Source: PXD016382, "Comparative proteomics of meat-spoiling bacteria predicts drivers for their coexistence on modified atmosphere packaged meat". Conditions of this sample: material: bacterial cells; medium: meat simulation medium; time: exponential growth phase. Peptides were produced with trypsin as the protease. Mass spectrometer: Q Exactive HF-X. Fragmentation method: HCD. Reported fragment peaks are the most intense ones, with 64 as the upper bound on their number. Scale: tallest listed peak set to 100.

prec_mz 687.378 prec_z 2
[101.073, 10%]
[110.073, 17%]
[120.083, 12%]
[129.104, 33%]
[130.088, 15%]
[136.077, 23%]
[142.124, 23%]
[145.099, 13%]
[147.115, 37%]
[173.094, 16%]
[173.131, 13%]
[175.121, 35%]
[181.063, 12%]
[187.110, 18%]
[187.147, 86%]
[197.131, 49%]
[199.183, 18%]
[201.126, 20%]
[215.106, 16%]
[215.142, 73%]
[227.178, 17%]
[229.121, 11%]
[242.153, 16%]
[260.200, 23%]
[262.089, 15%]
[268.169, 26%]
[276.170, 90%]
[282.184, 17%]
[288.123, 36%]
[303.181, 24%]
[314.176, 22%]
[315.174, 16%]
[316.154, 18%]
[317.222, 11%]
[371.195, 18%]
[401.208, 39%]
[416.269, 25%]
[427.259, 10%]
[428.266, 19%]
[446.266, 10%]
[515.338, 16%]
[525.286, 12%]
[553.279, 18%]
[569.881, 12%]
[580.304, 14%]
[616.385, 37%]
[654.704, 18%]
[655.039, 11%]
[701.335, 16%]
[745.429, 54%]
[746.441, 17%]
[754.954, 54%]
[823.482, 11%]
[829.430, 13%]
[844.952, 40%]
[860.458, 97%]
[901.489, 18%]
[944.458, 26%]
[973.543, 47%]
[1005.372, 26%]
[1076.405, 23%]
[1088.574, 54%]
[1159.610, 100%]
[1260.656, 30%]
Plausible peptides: {"ITADLDETVIQR": "99%"}
Modified residues: none; Matched intensity: 53%; Bonds covered: 11 of 11; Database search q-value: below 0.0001
Assignments: 175.121 [y1] | 303.181 [y2] | 416.269 [y3] | 515.338 [y4] | 616.385 [y5] | 745.429 [y6] | 860.458 [y7] | 973.543 [y8] | 1088.574 [y9] | 1159.610 [y10] | 580.304 [y10++] | 1260.656 [y11] | 215.142 [b2] | 401.208 [b4] | 197.131 [b2-H2O] | 268.169 [b3-H2O] | 187.147 [a2] | 145.099 [internal TA-CO] | 173.094 [internal TA] | 173.131 [internal TV-CO] | 201.126 [internal TV] | 229.121 [internal DL] | 242.153 [internal IQ] | 288.123 [internal TAD] | 101.073 [imm(Q)]